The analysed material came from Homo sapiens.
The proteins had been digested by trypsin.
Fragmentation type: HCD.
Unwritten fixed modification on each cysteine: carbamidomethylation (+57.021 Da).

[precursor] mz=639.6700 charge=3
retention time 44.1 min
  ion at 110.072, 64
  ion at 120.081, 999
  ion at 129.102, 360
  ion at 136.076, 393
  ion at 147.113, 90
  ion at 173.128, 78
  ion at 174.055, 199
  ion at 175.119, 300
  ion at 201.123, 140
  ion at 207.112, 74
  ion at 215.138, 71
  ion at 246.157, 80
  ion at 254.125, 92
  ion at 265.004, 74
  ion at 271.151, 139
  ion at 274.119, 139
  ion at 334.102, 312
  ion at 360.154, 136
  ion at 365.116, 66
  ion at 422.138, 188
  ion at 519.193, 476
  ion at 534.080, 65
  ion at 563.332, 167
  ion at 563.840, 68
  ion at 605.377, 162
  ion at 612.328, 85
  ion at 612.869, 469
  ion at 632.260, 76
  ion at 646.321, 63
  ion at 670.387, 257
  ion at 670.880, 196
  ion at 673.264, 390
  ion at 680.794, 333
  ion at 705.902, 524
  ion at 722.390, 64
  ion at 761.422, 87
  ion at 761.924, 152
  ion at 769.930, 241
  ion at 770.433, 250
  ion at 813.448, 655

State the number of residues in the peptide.
Length: 17 residues.

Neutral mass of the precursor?
The calculation (m/z − 1.00728) × 3 returns 1915.988 Da.

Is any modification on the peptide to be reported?
No.

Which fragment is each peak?
immonium H (110.072); immonium F (120.081); y1 (175.119); b3-18 (274.119); y9^2 (563.332); y5 (605.377); y10^2 (612.869); y11^2 (670.387); y12^2 (705.902); y13-17^2 (761.422); y13-17^2+i (761.924); y13^2 (769.930); y13^2+i (770.433); y14^2 (813.448)

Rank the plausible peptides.
GSFSQADVHRQVAIVFR
Reliability: 90%

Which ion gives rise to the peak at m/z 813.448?
At m/z 813.448: y14^2, corresponding to the last 14 residues (SQADVHRQVAIVFR), charge 2+.

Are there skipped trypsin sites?
No cut occurred after R10, so the count is 1.